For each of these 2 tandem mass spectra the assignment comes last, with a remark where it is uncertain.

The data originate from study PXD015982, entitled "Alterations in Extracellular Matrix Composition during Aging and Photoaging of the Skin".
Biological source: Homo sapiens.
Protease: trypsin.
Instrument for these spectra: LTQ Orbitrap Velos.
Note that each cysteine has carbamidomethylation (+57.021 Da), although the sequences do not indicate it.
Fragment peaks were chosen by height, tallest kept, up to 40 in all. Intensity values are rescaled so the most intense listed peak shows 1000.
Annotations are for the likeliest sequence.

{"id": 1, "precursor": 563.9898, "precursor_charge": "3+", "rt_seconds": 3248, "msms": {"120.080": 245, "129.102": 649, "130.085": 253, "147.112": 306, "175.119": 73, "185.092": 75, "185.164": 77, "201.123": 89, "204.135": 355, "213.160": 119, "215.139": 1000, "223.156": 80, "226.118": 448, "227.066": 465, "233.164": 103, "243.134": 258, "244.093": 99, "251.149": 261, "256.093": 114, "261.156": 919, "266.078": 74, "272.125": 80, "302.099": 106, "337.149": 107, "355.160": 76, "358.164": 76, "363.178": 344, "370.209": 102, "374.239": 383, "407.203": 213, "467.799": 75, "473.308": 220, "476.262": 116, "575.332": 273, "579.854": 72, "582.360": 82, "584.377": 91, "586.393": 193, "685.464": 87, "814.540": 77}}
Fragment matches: y1-H2O = 129.102 | y1-NH3 = 130.085 | y1 = 147.112 | int. LV-CO = 185.164 | y2 = 204.135 | int. LV = 213.160 | a2 = 215.139 | int. HL-CO = 223.156 | b2 = 243.134 | int. HL = 251.149 | y3 = 261.156 | int. DGV = 272.125 | int. EDG = 302.099 | b3 = 358.164 | y4 = 374.239 | y5 = 473.308 | y6 = 586.393 | y7 = 685.464
Peptide candidates:
  IEDGVP(ox)QHLVLVLGGK | low
  IEDGVPQH(ox)LVLVLGGK | very low
The peaks do not settle the modification site.

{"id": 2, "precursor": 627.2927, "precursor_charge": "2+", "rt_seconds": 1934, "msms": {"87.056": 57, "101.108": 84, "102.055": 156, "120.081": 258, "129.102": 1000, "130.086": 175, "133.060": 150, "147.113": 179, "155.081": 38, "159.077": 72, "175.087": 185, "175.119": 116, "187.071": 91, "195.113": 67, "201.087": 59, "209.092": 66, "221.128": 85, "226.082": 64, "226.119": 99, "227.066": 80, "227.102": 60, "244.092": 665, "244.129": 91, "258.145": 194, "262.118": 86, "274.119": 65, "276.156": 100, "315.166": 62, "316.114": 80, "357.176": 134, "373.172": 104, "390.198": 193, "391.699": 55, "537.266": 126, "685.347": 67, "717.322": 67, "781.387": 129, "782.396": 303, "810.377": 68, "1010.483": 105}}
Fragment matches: immonium N = 87.056 | a1 = 101.108 | immonium E = 102.055 | immonium F = 120.081 | y1-H2O = 129.102 | y1-NH3 = 130.086 | y1 = 147.113 | b2-H2O = 226.119 | b2-NH3 = 227.102 | b2 = 244.129 | y2-H2O = 258.145 | y2 = 276.156 | b3 = 315.166 | int. DAE = 316.114 | y3-NH3 = 373.172 | y3 = 390.198 | y4 = 537.266 | b6 = 717.322 | y6 = 810.377
Peptide candidates:
  KDAEAW(ox)FNEK | medium